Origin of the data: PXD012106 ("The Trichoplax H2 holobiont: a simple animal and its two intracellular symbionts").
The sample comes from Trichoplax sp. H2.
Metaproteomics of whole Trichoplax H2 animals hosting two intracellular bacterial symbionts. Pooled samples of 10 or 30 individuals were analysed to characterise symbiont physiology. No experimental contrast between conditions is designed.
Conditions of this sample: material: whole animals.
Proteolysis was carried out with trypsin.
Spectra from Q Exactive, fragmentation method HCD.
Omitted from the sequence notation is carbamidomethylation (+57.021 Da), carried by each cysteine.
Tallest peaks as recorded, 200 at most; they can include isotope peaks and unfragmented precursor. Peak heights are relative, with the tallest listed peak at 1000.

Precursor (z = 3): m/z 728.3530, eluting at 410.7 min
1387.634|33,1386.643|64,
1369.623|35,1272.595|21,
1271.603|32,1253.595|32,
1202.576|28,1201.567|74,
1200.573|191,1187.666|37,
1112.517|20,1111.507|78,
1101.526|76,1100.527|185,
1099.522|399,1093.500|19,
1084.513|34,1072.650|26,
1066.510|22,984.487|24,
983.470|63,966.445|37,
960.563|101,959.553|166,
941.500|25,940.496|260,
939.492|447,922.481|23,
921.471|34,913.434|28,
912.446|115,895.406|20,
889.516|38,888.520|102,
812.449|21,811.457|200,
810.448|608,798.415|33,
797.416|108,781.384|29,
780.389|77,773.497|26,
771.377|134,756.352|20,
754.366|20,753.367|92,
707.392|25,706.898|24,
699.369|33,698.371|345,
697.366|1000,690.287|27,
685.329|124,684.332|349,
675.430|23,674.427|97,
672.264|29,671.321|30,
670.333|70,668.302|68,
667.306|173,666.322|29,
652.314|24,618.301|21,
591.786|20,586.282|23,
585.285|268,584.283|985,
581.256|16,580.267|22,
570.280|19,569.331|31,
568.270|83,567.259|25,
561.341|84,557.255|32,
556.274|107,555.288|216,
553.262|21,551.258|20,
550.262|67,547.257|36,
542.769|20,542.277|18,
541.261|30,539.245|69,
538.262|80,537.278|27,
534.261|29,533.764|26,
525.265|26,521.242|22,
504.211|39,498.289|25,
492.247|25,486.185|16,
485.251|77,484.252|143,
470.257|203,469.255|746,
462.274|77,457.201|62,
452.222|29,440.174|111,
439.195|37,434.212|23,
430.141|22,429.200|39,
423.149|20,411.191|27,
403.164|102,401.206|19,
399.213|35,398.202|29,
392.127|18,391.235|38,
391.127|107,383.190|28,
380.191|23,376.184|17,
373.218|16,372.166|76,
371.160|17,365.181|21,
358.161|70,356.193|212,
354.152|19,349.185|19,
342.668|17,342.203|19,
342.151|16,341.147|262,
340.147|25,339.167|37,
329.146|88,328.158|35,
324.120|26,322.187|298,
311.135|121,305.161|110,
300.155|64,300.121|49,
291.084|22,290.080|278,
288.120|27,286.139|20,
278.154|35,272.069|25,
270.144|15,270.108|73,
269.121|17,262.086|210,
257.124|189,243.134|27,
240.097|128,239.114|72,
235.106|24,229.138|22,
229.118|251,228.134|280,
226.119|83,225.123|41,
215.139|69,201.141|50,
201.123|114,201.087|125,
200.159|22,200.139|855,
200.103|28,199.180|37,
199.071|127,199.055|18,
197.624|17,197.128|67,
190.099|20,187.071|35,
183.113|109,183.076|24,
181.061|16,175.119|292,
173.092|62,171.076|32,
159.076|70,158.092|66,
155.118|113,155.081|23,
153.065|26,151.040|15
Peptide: NIQQAEIDATCELIDFFR
ID confidence: 99%
Competing matches: none
PTMs: only the fixed ones
Theoretical neutral mass: 2182.0365 Da
Error: +0.3 ppm
Share of listed intensity explained: 74%
Bond coverage: 16 of 17
Source protein: Multifunctional fusion protein (TRIADDRAFT_26837, B3S075)
Precursor neutral mass: 2182.037 Da
Residues the ladder does not order: N1-I2
Annotation: [(155.08, "int AT-H2O"), (158.09, "y1-NH3"), (159.08, "int DA-CO"), (173.09, "int AT"), (175.12, "y1"), (183.08, "int AE-H2O"), (187.07, "int DA"), (200.10, "int QA"), (200.14, "a2"), (201.09, "int AE"), (201.12, "int ID-CO"), (215.14, "int EI-CO"), (225.12, "int EI-H2O"), (228.13, "b2"), (229.12, "int ID"), (229.14, "b2 13C"), (243.13, "int EI"), (257.12, "int QQ"), (262.09, "int TC"), (270.11, "int DAT-H2O"), (272.07, "int CE-H2O"), (288.12, "int DAT"), (290.08, "int CE"), (291.08, "int CE 13C"), (300.16, "int IDA"), (305.16, "y2-NH3"), (311.14, "int QAE-H2O"), (322.19, "y2"), (329.15, "int QAE"), (339.17, "b3-NH3"), (340.15, "int EID-H2O"), (342.20, "int LID"), (349.19, "y5++"), (356.19, "b3"), (358.16, "int EID"), (376.18, "int IDF"), (391.13, "int TCE"), (392.13, "int TCE 13C"), (401.21, "int IDAT"), (403.16, "int CEL"), (429.20, "int AEID"), (457.20, "int QQAE"), (469.26, "y3"), (470.26, "y3 13C"), (484.25, "b4"), (504.21, "int TCEL"), (537.28, "b5-H2O"), (538.26, "b5-NH3"), (541.26, "y8-H2O++"), (550.26, "y8++"), (555.29, "b5"), (567.26, "y4-NH3"), (584.28, "y4"), (585.29, "y4 13C"), (591.79, "y9-H2O++"), (666.32, "b6-H2O"), (667.31, "b6-NH3"), (684.33, "b6"), (685.33, "b6 13C"), (697.37, "y5"), (698.37, "y5 13C"), (699.37, "y5 13C2"), (780.39, "b7-NH3"), (797.42, "b7"), (798.42, "b7 13C"), (810.45, "y6"), (811.46, "y6 13C"), (895.41, "b8-NH3"), (912.45, "b8"), (939.49, "y7"), (940.50, "y7 13C"), (941.50, "y7 13C2"), (966.45, "b9-NH3"), (983.47, "b9"), (1066.51, "b10-H2O"), (1099.52, "y8"), (1100.53, "y8 13C"), (1101.53, "y8 13C2"), (1200.57, "y9"), (1201.57, "y9 13C"), (1202.58, "y9 13C2"), (1253.60, "y10-H2O"), (1271.60, "y10"), (1272.60, "y10 13C"), (1386.64, "y11")]
Further peaks fit a co-eluting peptide: FSHLGQTPQDIADVIVALMK, 3+, precursor 728.39. Ions: b2 235.11, y2 278.15, b3 372.17, y3 391.24, y4 462.27, b4 485.25, y5 561.34, b6 670.33, y6 674.43, b7 771.38, y7 773.50, y8 888.52, y9 959.55, y10 1072.65, y11 1187.67